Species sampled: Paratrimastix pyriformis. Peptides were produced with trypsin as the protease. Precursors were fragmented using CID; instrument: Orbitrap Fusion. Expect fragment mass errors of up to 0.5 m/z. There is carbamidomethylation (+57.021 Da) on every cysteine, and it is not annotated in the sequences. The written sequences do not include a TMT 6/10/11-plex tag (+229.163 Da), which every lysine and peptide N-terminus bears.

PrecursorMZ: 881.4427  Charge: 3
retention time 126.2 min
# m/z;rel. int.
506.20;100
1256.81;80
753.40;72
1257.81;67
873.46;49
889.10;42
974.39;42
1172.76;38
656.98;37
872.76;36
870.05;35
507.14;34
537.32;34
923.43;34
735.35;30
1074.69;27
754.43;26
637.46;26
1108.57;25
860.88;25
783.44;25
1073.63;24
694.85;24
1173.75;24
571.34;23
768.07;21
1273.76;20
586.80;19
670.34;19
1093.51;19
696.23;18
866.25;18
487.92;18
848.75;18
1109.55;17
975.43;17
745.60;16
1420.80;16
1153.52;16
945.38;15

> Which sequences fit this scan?
1. DLNCEIVVTGGFGQGLGTQEYR	99%

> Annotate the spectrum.
b6 2+ 487.92; b8 2+ 586.80; b9 2+ 637.46; y12 2+ 656.98; b11 2+ 694.85; y5 696.23; y6 753.40; y6 13C 754.43; b12 2+ 768.07; b14 2+ 860.88; y7 866.25; b15 2+ 889.10; y8 923.43; b16 2+ 945.38; b6 or b17 2+ 974.39; b7 1073.63; y20 2+ 1093.51; y10 1108.57; y10 13C 1109.55; b20 2+ 1153.52; b8 1172.76; b8 13C 1173.75; b9 1273.76

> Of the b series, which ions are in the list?
b6, b7, b8, b9, b11, b12, b14, b15, b16 and b20.

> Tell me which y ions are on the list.
y5, y6, y7, y8, y10, y12 and y20.